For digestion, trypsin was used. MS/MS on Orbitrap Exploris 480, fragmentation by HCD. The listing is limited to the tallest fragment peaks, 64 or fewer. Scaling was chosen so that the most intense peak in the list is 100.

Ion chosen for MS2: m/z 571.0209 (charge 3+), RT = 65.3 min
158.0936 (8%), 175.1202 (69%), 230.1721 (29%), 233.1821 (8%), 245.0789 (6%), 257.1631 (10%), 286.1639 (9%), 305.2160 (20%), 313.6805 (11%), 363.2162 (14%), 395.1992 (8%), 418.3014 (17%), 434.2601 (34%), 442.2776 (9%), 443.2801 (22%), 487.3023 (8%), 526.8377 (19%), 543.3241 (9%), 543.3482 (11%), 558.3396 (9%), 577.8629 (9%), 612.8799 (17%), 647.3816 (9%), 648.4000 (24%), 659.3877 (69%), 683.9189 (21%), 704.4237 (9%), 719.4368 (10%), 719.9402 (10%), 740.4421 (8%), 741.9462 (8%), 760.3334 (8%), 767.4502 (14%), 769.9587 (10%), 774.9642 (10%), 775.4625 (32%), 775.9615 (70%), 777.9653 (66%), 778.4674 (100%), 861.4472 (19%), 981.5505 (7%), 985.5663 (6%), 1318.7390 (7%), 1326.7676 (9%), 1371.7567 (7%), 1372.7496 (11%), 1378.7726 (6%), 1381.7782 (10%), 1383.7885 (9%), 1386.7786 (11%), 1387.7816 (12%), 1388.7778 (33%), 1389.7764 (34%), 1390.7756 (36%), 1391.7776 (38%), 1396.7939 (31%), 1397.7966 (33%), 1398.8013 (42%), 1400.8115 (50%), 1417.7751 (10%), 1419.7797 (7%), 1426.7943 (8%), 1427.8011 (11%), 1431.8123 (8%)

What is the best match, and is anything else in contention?
[TMTpro]-LK[TMTpro]SDTAAAAVR (prob. 0.99)

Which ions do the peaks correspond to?
158.09 = y1-NH3 | 175.12 = y1 | 257.16 = y2-NH3 | 305.22 = cleaved tag | 418.30 = b1 | 487.30 = y5 | 526.84 = b4++ | 558.34 = y6 | 612.88 = b6++ | 647.38 = y10++ | 648.40 = b7++ | 659.39 = y7 | 683.92 = b8++ | 719.44 = b9++ | 719.94 = b9++ iso1 | 861.45 = y9

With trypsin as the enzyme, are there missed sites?
It contains 1, located after K2.

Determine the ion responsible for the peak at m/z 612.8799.
At m/z 612.8799 the ion is b6++, which denotes the first 6 residues (LKSDTA), charge 2+.